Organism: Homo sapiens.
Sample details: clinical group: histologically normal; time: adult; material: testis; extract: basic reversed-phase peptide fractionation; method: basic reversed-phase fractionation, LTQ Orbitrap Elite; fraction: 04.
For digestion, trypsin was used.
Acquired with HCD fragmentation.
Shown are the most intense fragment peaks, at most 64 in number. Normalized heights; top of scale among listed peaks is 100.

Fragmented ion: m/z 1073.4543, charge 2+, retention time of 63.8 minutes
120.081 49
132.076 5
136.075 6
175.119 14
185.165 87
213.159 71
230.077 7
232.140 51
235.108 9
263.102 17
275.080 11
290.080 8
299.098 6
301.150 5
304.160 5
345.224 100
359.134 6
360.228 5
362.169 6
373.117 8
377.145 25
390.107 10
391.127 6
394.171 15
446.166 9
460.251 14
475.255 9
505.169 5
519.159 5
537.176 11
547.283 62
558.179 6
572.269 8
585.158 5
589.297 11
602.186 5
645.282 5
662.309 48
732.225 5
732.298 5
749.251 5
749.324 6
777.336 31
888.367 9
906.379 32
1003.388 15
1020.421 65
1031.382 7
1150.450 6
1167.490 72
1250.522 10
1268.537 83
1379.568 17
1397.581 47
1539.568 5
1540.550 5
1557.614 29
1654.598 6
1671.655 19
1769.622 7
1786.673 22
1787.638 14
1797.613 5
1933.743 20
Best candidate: LVFDNC[Carbamidomethyl]ETFNEDDSDIGR (confident, 99%)
Theoretical neutral mass: 2144.8957 Da
Mass error: -0.8 ppm
Matched intensity: 89%
Protein match: Bromodomain adjacent to zinc finger domain protein 2B (BAZ2B, Q9UIF8)
Protein positions: 2131-2148
Organism: Homo sapiens
Neutral mass: 2144.894 Da
Order not fixed by the main ion series: L1-V2
Marked peaks: y3+ = 345.224, a2+ = 185.165, y11+ = 1268.537, y10+ = 1167.490, b2+ = 213.159, y9+ = 1020.421, y5+ = 547.283, y2+ = 232.140, F immonium = 120.081, y6+ = 662.309, y12+ = 1397.581, y8+ = 906.379, y7+ = 777.336, y13+ = 1557.614, FDN internal = 377.145, y15+ = 1786.673, y16+ = 1933.743, y14+ = 1671.655, y12-H2O+ = 1379.568, FD internal = 263.102, y9-NH3+ = 1003.388, y1+ = 175.119, y4+ = 460.251, NC[Carbamidomethyl] internal = 275.080, b5+ = 589.297, FDNC[Carbamidomethyl] internal = 537.176, y11-H2O+ = 1250.522, DNC[Carbamidomethyl] internal = 390.107, y8-H2O+ = 888.367, FD-CO internal = 235.108, b4+ = 475.255, b5-NH3+ = 572.269, C[Carbamidomethyl]ET-H2O internal = 373.117, C[Carbamidomethyl]E internal = 290.080, DN internal = 230.077, C[Carbamidomethyl]ET internal = 391.127, b6+ = 749.324, VFD internal = 362.169, b6-NH3+ = 732.298, b3+ = 360.228, NC[Carbamidomethyl]ET internal = 505.169, y6-NH3+ = 645.282